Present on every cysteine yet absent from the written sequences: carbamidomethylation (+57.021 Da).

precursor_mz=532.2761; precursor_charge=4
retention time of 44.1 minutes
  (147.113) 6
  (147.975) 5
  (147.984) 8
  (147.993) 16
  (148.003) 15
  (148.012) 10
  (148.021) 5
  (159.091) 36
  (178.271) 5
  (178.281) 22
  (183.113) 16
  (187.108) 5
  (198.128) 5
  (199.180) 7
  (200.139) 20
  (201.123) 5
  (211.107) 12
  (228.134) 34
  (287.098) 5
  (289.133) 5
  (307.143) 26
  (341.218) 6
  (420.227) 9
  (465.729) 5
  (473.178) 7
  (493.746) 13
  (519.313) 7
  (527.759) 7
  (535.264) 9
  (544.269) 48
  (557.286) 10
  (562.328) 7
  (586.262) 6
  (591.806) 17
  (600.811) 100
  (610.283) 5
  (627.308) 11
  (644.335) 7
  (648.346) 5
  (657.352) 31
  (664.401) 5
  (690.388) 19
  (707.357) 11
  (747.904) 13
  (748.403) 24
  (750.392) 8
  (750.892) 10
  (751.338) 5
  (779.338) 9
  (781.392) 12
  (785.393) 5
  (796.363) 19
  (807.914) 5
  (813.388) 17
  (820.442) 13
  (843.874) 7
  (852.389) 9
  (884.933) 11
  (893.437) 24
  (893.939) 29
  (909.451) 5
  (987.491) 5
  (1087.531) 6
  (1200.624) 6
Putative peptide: LNLN(deam)GNWLLTASRDHLCK
Probability: 85%
Runners-up: LNLNGN(deam)WLLTASRDHLCK (prob. 10%)
The doubt is over which residue is modified.
Modified residues: deamidation on N4; Chemical formula: C92H148N28O28S; Calculated mass: 2125.0739 Da; Precursor error: +0.7 ppm; Matched intensity: 65%; Bonds covered: 11 of 17; Precursor neutral mass: 2125.075 Da; Stretches of unproven order: L1-N2, N4-N6, A11-D14
Ion assignments under the best match: y1 = 147.113; immonium W = 159.091; a2 = 200.139; b2-NH3 = 211.107; b2 = 228.134; int N(deam)GN = 287.098; y2-H2O = 289.133; y2 = 307.143; b3 = 341.218; y3 = 420.227; int N(deam)GNW = 473.178; y8^2+ = 493.746; y9-H2O^2+ = 535.264; y9^2+ = 544.269; y4 = 557.286; y10-H2O^2+ = 591.806; y10^2+ = 600.811; b6-NH3 = 610.283; b6 = 627.308; y11-H2O^2+ = 648.346; y11^2+ = 657.352; y12^2+ = 750.392; y12^2+ isotope = 750.892; a7 = 785.393; b7-NH3 = 796.363; b7 = 813.388; y15-NH3^2+ = 884.933; y15^2+ = 893.437; y15^2+ isotope = 893.939; b8-NH3 = 909.451; y9 = 1087.531; y10 = 1200.624

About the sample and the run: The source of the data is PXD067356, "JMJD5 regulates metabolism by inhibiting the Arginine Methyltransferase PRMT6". The study's record names Homo sapiens and Mus musculus. Sample conditions: genotype: JMJD5 wild type. The peptides come from proteins digested with trypsin. How were the spectra acquired? On Orbitrap Fusion Lumos, using HCD.